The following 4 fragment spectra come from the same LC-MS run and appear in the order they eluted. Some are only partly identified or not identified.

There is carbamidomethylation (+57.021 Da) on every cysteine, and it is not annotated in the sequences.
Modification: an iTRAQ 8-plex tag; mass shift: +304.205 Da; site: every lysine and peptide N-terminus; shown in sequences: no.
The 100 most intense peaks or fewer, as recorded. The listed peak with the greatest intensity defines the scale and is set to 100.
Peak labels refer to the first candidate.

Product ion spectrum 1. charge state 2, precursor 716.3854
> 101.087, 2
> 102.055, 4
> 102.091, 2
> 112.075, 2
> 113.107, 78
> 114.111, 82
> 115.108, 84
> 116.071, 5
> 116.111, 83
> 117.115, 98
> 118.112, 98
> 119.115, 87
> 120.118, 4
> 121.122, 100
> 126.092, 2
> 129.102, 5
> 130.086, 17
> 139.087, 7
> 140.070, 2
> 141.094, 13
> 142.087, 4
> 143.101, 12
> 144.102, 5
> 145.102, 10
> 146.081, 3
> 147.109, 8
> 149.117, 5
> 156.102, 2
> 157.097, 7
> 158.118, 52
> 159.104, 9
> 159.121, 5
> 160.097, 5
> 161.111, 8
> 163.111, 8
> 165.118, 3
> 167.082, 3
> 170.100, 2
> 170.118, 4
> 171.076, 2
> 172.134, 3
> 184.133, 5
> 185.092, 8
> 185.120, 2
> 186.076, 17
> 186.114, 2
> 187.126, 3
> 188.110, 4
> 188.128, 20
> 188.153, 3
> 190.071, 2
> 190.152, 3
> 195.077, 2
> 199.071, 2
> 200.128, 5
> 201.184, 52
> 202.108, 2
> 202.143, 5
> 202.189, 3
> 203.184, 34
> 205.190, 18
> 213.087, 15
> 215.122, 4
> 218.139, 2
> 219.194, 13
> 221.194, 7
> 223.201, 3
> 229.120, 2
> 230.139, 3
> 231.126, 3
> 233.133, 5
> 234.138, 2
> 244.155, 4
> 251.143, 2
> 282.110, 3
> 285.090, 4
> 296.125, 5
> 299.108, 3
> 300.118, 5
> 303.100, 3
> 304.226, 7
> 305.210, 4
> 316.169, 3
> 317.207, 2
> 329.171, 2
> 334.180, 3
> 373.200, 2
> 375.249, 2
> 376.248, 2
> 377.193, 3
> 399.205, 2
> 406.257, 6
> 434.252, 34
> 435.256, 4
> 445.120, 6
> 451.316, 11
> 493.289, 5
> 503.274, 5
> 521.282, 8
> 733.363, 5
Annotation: no assignments
ID: no confident match
Neutral mass: 1430.756 Da

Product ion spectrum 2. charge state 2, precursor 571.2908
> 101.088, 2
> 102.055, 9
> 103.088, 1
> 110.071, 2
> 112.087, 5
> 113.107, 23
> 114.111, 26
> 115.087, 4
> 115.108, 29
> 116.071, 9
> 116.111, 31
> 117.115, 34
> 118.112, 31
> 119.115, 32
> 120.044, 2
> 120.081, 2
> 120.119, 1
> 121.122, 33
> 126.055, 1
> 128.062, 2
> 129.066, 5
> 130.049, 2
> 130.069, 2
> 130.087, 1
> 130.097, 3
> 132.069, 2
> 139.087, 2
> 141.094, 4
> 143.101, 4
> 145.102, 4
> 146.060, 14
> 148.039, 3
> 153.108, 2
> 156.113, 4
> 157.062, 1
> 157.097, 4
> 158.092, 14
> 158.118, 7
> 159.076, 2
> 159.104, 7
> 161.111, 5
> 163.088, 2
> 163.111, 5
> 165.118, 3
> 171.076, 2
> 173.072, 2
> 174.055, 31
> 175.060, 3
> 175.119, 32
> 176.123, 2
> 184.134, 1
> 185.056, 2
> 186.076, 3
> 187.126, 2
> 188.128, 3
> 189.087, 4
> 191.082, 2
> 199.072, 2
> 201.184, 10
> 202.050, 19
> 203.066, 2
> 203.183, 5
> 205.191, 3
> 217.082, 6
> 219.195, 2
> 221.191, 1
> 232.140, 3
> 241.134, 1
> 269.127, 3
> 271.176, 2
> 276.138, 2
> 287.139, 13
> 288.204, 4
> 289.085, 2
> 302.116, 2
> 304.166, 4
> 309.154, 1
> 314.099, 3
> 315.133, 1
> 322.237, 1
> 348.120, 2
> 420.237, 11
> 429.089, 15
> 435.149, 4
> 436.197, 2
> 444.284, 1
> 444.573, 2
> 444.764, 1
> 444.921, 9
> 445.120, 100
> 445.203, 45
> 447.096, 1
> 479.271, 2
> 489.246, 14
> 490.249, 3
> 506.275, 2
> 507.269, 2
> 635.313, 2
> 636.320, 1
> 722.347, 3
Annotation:
175.119  y1+ +R
288.204  y2+ +L
506.275  y4+ +AM(+15.99)
635.313  y5+ +E
722.347  y6+ +S
420.237  b1+ +D
507.269  b2+ +S
158.092  y1-NH3+
271.176  y2-NH3+
309.154  y5-H2O++
479.271  a2+
102.055  Imm-E
112.087  Imm-R-NH3
113.107  tag reporter
114.111  tag reporter
115.108  tag reporter
116.111  tag reporter
117.115  tag reporter
118.112  tag reporter
119.115  tag reporter
120.119  tag reporter
121.122  tag reporter
176.123  y1+ isotope
636.320  y5+ isotope
ID: DSEAM(+15.99)LR
Probability: 75%
Neutral mass: 1140.567 Da

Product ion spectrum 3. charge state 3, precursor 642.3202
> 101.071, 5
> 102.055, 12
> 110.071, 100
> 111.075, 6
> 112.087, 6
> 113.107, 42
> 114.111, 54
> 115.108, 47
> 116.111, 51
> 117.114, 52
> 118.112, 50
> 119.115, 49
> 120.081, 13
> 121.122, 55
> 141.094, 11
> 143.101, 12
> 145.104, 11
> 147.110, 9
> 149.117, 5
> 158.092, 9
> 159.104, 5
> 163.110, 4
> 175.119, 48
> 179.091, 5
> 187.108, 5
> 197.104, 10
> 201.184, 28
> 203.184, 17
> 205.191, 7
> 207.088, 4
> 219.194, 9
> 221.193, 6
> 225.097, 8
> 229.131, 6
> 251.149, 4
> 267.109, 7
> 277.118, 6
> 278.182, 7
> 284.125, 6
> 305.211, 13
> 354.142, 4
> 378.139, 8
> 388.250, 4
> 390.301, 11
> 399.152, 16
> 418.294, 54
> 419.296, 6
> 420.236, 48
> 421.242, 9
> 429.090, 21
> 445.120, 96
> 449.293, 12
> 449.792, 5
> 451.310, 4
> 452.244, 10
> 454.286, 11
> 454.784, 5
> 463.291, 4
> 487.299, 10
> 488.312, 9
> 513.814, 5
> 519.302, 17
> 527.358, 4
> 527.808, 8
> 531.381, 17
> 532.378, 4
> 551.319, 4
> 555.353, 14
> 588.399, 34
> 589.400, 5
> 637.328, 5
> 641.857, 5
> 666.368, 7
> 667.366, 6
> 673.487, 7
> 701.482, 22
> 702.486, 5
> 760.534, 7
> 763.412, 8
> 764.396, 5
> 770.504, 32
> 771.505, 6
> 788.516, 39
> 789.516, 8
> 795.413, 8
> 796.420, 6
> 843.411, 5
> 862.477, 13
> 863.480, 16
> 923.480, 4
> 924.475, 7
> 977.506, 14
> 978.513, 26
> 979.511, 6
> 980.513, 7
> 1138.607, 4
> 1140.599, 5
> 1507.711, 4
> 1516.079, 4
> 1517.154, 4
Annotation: no assignments
ID: no peptide assigned
Neutral mass: 1923.939 Da

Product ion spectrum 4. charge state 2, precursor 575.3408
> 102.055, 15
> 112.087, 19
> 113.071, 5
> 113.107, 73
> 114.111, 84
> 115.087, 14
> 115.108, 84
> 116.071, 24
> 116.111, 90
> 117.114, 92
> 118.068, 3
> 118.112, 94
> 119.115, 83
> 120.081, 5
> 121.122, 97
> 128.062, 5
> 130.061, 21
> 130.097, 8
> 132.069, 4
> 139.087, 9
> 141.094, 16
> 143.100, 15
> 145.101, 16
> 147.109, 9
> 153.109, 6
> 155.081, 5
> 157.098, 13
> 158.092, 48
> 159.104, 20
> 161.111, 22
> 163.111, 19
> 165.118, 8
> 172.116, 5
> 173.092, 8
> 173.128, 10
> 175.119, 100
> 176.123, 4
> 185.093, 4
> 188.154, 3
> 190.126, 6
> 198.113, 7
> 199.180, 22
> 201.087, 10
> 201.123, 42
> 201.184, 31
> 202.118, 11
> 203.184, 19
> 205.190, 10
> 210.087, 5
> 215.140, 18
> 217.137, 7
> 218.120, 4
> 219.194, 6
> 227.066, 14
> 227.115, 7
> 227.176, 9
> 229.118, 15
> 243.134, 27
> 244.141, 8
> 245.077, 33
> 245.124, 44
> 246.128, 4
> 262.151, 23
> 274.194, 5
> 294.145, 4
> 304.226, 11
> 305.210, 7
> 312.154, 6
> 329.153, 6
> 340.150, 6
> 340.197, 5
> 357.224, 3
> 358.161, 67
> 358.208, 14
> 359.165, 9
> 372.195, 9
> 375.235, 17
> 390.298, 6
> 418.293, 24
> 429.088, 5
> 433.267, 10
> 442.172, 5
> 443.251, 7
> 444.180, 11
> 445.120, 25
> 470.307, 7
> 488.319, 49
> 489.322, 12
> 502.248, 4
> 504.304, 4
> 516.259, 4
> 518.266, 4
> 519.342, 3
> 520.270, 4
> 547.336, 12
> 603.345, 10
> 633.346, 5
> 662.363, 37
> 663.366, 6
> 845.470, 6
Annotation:
175.119  y1+ +R
262.151  y2+ +S
375.235  y3+ +L
488.319  y4+ +I
603.345  y5+ +D
418.293  b1+ +L
547.336  b2+ +E
662.363  b3+ +D
158.092  y1-NH3+
244.141  y2-H2O+
245.124  y2-NH3+
357.224  y3-H2O+
358.208  y3-NH3+
470.307  y4-H2O+
390.298  a1+
519.342  a2+
340.150  internal-EDI-H2O
358.161  internal-EDI
102.055  Imm-E
112.087  Imm-R-NH3
305.210  intact tag
113.107  tag reporter
114.111  tag reporter
115.108  tag reporter
116.111  tag reporter
117.114  tag reporter
118.112  tag reporter
119.115  tag reporter
121.122  tag reporter
176.123  y1+ isotope
246.128  y2-NH3+ isotope
359.165  internal-EDI isotope
489.322  y4+ isotope
663.366  b3+ isotope
ID: LEDILSR
Probability: 90%
From protein: E3 ubiquitin-protein ligase (Hectd1, D3ZLS5); Position in protein: 1114-1120; Neutral mass: 1148.667 Da; Residues whose order the peaks leave open: none

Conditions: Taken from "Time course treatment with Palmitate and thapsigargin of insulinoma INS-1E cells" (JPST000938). The sample material stems from Rattus rattus. Conditions of this sample: material: INS-1E insulinoma cells; strain: INS-1E. The proteins had been digested by trypsin. Spectra were recorded on LTQ Orbitrap Velos using HCD fragmentation.